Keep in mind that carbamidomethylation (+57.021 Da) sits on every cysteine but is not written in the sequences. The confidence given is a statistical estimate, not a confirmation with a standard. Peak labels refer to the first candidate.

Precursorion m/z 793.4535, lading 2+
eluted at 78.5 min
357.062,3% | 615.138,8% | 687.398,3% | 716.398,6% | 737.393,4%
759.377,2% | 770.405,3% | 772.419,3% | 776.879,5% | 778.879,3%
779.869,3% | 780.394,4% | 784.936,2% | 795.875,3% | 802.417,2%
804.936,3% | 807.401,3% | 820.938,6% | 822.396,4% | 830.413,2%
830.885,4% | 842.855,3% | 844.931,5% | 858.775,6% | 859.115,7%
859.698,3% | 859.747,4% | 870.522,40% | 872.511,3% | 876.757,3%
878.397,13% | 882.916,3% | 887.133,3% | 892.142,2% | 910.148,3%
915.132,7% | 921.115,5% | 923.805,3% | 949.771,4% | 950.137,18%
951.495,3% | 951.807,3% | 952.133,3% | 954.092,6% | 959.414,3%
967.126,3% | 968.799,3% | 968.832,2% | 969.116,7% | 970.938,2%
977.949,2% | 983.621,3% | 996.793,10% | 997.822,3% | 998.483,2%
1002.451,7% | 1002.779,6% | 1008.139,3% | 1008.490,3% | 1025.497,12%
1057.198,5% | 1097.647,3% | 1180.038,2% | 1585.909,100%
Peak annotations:
m/z 870.522: y(8)
m/z 983.621: y(9) +L
m/z 1097.647: y(10) +N
m/z 716.398: b(6)
m/z 784.936: p-NH3 2+
m/z 1585.909: p
Assignment: IVFENLPFPAIIGR (low, 60%)
Neutral mass: 1584.892 Da

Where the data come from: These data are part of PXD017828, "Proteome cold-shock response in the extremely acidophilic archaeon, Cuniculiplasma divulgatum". Organism of origin: Cuniculiplasma divulgatum. Sample conditions: strain: S5 (JCM 30642T); material: cells; medium: modified DSMZ medium 88. Digestion: trypsin.